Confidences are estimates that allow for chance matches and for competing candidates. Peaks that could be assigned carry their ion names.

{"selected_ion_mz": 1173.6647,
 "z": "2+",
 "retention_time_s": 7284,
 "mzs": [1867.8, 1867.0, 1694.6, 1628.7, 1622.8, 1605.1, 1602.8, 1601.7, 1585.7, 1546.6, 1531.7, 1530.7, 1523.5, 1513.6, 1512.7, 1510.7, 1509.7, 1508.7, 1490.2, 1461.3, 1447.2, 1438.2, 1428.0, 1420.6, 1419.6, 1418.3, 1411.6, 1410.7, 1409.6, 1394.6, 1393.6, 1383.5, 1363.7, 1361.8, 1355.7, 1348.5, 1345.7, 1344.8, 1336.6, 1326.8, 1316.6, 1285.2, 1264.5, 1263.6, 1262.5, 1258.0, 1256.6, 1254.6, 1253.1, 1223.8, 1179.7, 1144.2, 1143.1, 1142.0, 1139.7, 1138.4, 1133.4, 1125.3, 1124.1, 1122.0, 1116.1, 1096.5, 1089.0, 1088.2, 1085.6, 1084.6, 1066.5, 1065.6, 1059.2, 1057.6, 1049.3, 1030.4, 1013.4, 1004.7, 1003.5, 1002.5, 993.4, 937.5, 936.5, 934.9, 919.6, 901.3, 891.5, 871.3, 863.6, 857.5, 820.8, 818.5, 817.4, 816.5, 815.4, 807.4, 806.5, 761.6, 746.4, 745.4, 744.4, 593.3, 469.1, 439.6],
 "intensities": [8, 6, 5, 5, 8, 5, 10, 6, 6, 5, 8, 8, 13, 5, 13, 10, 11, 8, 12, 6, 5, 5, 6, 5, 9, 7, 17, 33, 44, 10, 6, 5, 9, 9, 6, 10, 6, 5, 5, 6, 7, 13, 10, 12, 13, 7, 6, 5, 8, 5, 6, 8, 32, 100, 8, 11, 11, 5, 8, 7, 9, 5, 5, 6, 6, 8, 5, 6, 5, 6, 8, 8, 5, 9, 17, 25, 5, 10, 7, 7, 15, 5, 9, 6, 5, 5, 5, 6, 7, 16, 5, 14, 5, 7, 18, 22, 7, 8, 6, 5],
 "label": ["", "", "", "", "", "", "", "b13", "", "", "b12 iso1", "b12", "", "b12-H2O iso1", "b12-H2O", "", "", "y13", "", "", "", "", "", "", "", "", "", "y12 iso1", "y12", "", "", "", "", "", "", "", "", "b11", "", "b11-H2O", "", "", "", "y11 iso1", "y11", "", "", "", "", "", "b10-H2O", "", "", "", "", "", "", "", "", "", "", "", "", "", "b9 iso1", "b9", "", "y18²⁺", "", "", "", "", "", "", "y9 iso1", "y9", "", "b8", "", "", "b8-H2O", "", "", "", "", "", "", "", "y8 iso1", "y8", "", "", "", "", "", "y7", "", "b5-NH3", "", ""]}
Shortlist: {"ESK(+4)K(+4)EDLVFIFWAPESAPLK(+4)": "90%"}
Modifications: a SILAC label on K3, a SILAC label on K4 and a SILAC label on K20 | Chemical formula: C111H156[2H]12N24O31 | Mass error: +3.7 ppm | Matched intensity: 31% | Cleavages seen: 7 of 19 | Residues the ladder does not order: E1-S2, K3-L7, I10-F11, P14-K20

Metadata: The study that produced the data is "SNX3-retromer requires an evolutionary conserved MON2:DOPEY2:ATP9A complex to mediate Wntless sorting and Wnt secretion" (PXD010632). The sample under study is from Homo sapiens. The study identifies interaction partners of the retromer-associated sorting nexin SNX3 in human cells to understand how SNX3-retromer sorts the Wnt chaperone Wntless. GFP, GFP-SNX3 and GFP-SNX12 expressing RPE-1 cells were SILAC-labelled, immunoisolated with GFP traps, pooled and analysed together in one multiplexed LC-MS/MS dataset. Protein cleavage by trypsin. Precursors were fragmented using CID; instrument: LTQ Orbitrap Velos. Fragments were measured at unit resolution, so match them within 0.5 m/z.